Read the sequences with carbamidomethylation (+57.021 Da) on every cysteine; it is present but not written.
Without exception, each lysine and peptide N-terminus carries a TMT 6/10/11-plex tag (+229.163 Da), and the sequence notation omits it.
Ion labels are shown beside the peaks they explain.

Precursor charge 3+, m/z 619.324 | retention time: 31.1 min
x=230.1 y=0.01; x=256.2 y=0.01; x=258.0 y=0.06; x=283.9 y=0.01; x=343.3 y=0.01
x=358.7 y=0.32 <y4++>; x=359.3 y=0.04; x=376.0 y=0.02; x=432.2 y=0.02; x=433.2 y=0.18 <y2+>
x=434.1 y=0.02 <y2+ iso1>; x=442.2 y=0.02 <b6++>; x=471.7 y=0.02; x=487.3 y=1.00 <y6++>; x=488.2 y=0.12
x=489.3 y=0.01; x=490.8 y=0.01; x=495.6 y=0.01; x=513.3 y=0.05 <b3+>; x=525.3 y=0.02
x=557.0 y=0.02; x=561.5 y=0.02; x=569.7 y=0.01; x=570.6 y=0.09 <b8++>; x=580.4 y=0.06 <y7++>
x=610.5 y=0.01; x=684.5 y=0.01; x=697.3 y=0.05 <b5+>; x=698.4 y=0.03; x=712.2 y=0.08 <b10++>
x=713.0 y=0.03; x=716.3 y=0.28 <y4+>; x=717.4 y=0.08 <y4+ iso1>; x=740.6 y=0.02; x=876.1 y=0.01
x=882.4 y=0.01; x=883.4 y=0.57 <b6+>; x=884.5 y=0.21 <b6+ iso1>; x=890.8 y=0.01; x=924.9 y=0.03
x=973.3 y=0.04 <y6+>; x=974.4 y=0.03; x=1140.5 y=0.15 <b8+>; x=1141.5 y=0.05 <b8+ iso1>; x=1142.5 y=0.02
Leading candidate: PGEPSWPCPWGK - confident, 99%
PTMs: only the fixed ones
Chemical formula: C81[13C]8H128N18[15N]2O21S
Share of listed intensity explained: 84%
Bonds covered: 5 of 11
Measured neutral mass: 1854.950 Da

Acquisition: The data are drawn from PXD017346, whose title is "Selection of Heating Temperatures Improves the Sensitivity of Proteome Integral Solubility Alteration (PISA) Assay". Derived from Homo sapiens. The sample: material: cell line lysate. The protein sample was treated with trypsin for digestion. Recorded with CID fragmentation (instrument: Orbitrap Fusion). MS2 resolution: low (0.5 m/z tolerance).